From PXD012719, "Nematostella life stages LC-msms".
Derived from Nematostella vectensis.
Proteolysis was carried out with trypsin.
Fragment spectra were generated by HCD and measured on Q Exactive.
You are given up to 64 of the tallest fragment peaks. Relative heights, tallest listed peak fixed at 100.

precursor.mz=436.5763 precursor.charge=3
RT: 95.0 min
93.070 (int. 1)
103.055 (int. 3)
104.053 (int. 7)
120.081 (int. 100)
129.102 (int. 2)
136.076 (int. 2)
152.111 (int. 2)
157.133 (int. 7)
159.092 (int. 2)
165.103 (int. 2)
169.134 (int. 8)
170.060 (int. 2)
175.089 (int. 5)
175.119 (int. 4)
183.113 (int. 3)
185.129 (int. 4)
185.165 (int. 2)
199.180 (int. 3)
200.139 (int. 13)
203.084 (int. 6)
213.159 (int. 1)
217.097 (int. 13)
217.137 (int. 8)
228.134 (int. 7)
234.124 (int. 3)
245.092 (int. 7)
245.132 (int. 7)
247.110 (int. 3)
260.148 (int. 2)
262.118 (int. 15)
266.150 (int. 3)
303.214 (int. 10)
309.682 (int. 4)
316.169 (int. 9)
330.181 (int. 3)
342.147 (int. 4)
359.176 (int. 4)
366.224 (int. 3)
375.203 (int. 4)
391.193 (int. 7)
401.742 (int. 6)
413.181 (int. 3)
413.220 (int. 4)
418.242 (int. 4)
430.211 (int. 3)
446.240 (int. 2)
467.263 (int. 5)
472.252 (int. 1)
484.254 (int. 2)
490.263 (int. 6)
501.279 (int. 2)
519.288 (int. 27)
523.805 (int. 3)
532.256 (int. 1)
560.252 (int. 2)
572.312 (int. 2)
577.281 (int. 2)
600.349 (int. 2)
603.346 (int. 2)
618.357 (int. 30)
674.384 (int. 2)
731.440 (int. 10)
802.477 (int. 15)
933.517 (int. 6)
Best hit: FNLMAIVTDRK (99%)
Error: +0.3 ppm; Intensity explained: 80%; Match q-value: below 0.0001; From protein: UCH37-like C-terminal domain-containing protein (NEMVEDRAFT_v1g244748, A7SEQ2); Protein positions: 11-21; Measured neutral mass: 1306.707 Da; Order not fixed by the main ion series: F1-N2, R10-K11
Labelled peaks:
- 104.053: immonium M
- 120.081: immonium F
- 129.102: y1-H2O
- 152.111: y2^2
- 157.133: int AI-CO
- 175.089: int MA-CO
- 185.129: int AI
- 185.165: int IV-CO
- 200.139: int NL-CO
- 203.084: int MA
- 213.159: int IV
- 217.137: int LM-CO
- 228.134: int NL
- 234.124: a2
- 245.092: b2-NH3
- 245.132: int LM
- 260.148: y4^2
- 262.118: b2
- 303.214: y2
- 309.682: y5^2
- 316.169: int LMA
- 359.176: int NLM
- 366.224: y6^2
- 375.203: b3
- 401.742: y7^2
- 418.242: y3
- 430.211: int NLMA
- 467.263: y8^2
- 472.252: int VTDR
- 501.279: y4-H2O
- 519.288: y4
- 523.805: y9^2
- 560.252: b5-NH3
- 577.281: b5
- 600.349: y5-H2O
- 618.357: y5
- 731.440: y6
- 802.477: y7
- 933.517: y8